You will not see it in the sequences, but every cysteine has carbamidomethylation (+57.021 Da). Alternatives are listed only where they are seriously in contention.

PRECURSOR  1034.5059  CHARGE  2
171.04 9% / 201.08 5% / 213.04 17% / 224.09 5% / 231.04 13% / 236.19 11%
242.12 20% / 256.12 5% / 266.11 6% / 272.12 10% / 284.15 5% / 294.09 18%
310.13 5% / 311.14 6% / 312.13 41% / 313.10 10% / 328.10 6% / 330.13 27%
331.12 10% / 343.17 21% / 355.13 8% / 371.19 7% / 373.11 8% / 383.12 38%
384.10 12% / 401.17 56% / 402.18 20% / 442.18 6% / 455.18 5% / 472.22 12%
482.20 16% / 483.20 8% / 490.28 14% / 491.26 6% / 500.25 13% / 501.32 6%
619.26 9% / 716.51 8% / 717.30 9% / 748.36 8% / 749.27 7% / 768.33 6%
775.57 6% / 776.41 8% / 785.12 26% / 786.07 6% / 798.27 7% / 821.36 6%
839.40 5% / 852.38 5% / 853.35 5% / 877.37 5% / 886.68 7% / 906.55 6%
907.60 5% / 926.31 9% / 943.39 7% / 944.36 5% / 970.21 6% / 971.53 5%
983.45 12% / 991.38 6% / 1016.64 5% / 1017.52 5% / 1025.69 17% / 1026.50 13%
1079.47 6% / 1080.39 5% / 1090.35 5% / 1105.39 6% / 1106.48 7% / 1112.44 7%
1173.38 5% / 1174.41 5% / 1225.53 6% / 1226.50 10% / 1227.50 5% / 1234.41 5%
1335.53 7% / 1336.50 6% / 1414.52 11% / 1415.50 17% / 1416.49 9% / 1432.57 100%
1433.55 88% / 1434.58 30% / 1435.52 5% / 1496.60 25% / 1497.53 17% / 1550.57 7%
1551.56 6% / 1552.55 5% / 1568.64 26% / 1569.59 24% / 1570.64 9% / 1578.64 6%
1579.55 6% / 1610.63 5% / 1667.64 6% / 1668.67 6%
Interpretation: ETVAVK[+8.0142]PTENNEEEFTSK[+8.0142]
Probability: 99%
PTMs: a heavy SILAC label on K6 and a heavy SILAC label on K18 | Monoisotopic mass: 2066.9979 Da | Mass error: -0.3 ppm | Cleavages seen: 15 of 17 | Observed mass: 2066.997 Da | Stretches of unproven order: E1-T2, S17-K18
Peak labels:
- 1432.57: y12
- 1433.55: y12 isotope
- 401.17: b4
- 312.13: b3-H2O
- 383.12: b4-H2O
- 330.13: b3
- 785.12: y13(2+)
- 1568.64: y13
- 1569.59: y13 isotope
- 343.17: y3
- 242.12: y2
- 402.18: b4 isotope
- 1025.69: p-H2O(2+)
- 213.04: b2-H2O
- 1415.50: y12-NH3
- 482.20: b5-H2O
- 490.28: y4
- 231.04: b2
- 500.25: b5
- 472.22: a5 or y4-H2O
- 384.10: b4-H2O isotope
- 1414.52: y12-H2O
- 619.26: y5
- 1416.49: y12-NH3 isotope
- 748.36: y6
- 373.11: a4
- 1335.53: y11
- 1105.39: y9
- 1336.50: y11 isotope
- 491.26: y4 isotope
- 991.38: y8
- 1579.55: b14 isotope
- 1578.64: b14
- 501.32: b5 isotope
- 1234.41: y10
- 877.37: y7
- 224.09: y2-H2O

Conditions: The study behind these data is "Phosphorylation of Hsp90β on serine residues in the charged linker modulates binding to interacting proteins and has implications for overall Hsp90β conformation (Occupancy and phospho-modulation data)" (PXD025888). Taxon: Homo sapiens. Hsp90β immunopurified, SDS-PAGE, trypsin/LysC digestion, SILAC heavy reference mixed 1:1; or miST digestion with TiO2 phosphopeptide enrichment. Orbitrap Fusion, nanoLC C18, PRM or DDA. Spectra from Orbitrap Fusion. MS2 resolution: low (0.5 m/z tolerance).